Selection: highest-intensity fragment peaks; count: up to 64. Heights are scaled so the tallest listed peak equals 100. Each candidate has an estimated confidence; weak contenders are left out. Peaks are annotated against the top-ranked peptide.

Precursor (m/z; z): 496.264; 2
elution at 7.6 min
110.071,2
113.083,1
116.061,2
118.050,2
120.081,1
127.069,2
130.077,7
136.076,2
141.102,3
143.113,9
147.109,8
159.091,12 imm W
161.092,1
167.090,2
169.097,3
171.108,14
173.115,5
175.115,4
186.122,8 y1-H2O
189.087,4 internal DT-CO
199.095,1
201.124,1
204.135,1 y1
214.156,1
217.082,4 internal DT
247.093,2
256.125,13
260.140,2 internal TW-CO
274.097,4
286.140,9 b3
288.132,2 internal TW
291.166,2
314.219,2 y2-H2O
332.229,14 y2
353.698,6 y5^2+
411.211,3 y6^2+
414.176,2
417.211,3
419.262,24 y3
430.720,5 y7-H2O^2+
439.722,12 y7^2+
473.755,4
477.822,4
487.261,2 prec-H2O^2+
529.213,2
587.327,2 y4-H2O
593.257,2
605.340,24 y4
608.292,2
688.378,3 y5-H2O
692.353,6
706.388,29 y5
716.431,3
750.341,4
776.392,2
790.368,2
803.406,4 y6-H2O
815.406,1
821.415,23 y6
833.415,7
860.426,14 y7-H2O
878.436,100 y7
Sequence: IGDTWSKK(cam) (prob. 0.40); or IGDTWSK(cam)K (prob. 0.30)
Measured neutral mass: 990.513 Da

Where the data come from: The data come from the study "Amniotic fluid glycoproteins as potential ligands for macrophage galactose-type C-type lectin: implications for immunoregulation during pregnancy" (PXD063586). Source organism: Homo sapiens. Sample conditions: material: amniotic fluid. Digestion protease: trypsin. For these measurements the instrument was Orbitrap Exploris 480.